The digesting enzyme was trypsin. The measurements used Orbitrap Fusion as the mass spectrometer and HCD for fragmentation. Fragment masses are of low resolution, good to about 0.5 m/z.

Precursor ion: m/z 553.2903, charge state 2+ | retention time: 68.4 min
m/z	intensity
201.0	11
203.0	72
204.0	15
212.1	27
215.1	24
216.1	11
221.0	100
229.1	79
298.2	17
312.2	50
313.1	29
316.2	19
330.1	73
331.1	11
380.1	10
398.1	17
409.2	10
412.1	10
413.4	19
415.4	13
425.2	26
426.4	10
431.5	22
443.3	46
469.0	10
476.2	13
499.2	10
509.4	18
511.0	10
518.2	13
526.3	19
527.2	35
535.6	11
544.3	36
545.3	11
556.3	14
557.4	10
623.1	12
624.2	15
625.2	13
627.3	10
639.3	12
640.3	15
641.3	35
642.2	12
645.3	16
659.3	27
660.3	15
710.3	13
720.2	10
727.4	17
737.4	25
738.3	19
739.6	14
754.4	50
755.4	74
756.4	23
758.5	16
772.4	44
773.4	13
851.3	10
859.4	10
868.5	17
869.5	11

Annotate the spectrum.
212.1 (b2-NH3), 221.0 (y2), 229.1 (b2), 312.2 (b3-H2O), 316.2 (y3-H2O), 330.1 (b3), 425.2 (b4-H2O), 426.4 (b4-H2O isotope), 443.3 (b4), 526.3 (b5-H2O), 527.2 (b5-NH3), 641.3 (b6-H2O), 642.2 (b6-H2O isotope), 645.3 (y6-H2O), 659.3 (b6), 660.3 (b6 isotope), 754.4 (b7-H2O), 755.4 (b7-NH3), 756.4 (b7-NH3 isotope), 758.5 (y7-H2O), 772.4 (b7), 773.4 (b7 isotope)

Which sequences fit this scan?
NNTLTDLLTT
Estimated confidence: high

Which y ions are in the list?
y2.

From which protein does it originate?
DNA-directed RNA polymerase subunit beta' (rpoC1, P56763), residues 303 to 312.